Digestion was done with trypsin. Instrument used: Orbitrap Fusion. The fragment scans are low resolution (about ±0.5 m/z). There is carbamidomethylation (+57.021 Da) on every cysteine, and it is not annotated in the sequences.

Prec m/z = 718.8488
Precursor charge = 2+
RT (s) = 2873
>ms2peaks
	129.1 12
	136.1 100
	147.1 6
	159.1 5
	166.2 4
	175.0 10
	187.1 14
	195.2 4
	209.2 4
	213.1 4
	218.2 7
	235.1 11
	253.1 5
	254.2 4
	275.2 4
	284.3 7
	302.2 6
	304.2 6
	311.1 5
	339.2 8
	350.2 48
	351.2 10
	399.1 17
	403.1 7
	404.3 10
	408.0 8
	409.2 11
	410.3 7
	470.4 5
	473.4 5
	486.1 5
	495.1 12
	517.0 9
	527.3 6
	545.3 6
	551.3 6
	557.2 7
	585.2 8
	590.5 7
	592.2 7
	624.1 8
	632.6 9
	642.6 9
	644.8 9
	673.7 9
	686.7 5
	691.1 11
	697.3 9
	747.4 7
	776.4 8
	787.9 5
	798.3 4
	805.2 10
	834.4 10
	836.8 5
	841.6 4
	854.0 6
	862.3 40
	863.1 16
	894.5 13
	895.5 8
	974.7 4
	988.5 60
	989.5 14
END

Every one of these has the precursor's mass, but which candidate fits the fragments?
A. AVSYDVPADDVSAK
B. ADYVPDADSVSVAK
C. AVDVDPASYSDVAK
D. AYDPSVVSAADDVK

Answer: B
Number of matched b and y ions: 4 for A, 9 for B, 2 for C and 4 for D.

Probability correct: 0.99
Peak labels:
136.1  imm Y
988.5  y10
350.2  b3
989.5  y10 iso1
187.1  b2
129.1  y1-H2O
495.1  y10++
404.3  y4
351.2  b3 iso1
776.4  y8
218.2  y2
590.5  y6
147.1  y1
159.1  a2